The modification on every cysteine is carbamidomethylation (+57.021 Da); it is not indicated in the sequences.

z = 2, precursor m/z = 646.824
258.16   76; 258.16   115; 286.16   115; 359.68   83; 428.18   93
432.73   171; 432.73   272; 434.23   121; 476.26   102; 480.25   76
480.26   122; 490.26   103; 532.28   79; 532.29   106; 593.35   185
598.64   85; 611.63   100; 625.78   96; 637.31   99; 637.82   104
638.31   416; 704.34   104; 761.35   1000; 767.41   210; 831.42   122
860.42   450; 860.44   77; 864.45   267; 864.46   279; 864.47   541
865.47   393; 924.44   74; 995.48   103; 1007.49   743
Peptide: WVFVGGDATANR
Conf.: 90%
Modifications: none; Formula: C58H85N17O17; Matched intensity: 45%; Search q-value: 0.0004; Protein match: Uncharacterized protein (PSV3_00297, A0AAF0AN79); Position in protein: 219-230; Neutral mass: 1291.633 Da; Stretches of unproven order: W1-V2, G6-D7, A8-R12
Peak identities: 258.16 a2+ | 286.16 b2+ | 532.28 y5+ | 532.29 b4+ | 637.82 p-H2O++ | 638.31 p-NH3++ | 704.34 y7+ | 761.35 b7+ | 860.42 y9+ | 1007.49 y10+

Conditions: Enzyme used for proteolysis: trypsin. Measured on timsTOF HT.